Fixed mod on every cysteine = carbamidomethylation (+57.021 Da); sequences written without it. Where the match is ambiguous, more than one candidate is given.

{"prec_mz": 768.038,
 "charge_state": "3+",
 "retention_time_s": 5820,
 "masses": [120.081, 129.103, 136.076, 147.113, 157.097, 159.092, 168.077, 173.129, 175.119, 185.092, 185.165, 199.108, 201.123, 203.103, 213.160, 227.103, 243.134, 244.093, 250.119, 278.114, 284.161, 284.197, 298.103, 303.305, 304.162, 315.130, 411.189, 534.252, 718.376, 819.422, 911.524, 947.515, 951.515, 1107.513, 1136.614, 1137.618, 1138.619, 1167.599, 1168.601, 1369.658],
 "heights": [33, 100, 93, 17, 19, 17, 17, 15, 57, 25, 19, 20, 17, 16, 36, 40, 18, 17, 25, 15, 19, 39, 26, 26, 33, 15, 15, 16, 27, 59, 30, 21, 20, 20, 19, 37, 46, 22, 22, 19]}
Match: QGELENYVSDGYKTALTEER (confidence 90%)
Theoretical neutral mass: 2301.0761 Da; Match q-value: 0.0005; From protein: BAR/IMD domain-containing adapter protein 2 (Baiap2, Q8BKX1); Residues: 172-191; Organism: Mus musculus; Order taken from the database: Q1-E3, L4-V8, S9-D10, G11-Y12, A15-L16, T17-E18
Explained peaks: 136.08 is immonium Y, 168.08 is b2-H2O, 175.12 is y1, 298.10 is b3-NH3, 304.16 is y2, 315.13 is b3, 411.19 is b4-NH3, 534.25 is y4, 718.38 is y6, 819.42 is y7, 947.52 is y8, 1167.60 is y10, 1168.60 is y10 isotope, 1369.66 is y12

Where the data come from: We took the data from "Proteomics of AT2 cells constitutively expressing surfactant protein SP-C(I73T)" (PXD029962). Source species: Mus musculus. Sample conditions: strain: C57BL/6J; material: isolated lung alveolar type 2 cells; genotype: wild type (WT/CreERT). Protease: trypsin. Precursors were fragmented using HCD; instrument: Q Exactive HF.